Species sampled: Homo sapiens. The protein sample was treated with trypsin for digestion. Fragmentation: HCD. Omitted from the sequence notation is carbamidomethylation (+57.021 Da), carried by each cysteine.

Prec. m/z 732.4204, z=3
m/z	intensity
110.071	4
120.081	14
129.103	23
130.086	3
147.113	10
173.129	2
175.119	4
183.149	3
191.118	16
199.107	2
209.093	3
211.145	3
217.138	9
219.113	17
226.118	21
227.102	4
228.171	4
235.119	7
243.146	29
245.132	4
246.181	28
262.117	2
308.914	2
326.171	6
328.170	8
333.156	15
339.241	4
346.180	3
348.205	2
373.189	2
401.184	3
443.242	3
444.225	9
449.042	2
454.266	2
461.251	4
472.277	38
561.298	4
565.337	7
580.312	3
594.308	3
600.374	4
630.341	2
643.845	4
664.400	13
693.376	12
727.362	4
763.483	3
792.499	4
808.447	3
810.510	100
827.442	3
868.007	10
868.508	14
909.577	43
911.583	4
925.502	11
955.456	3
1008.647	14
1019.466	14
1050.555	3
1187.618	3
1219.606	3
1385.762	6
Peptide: AFNKPHLANGHVVPIKPQ(deam)VK 99%
Mods: deamidation on Q18 | Elemental formula: C102H163N29O25 | Monoisotopic mass: 2194.2375 Da | Precursor mass error: +0.9 ppm | Share of listed intensity explained: 79% | Bond coverage: 12 of 19 | Taxon: Homo sapiens | Measured neutral mass: 2194.239 Da
Assigned peaks:
110.071	Imm-H
120.081	Imm-F
129.103	y1-H2O
130.086	y1-NH3
147.113	y1
183.149	internal PI-CO
191.118	a2
199.107	internal PQ(deam)-CO
211.145	internal PI
219.113	b2
227.102	internal PQ(deam)
228.171	y2-H2O
235.119	internal PH
243.146	internal NK
246.181	y2
262.117	internal FN
326.171	internal PQ(deam)V
333.156	b3
339.241	internal PIK
348.205	internal PHL
443.242	b4-H2O
444.225	b4-NH3
454.266	y4-H2O
461.251	b4
472.277	y4
565.337	internal PIKPQ(deam)
594.308	b11++
600.374	y5
643.845	b12++
664.400	internal PIKPQ(deam)V
693.376	b13++
808.447	b7
810.510	y7
868.007	y16++
868.508	y16++ isotope
909.577	y8
1008.647	y9
1050.555	b10
1187.618	b11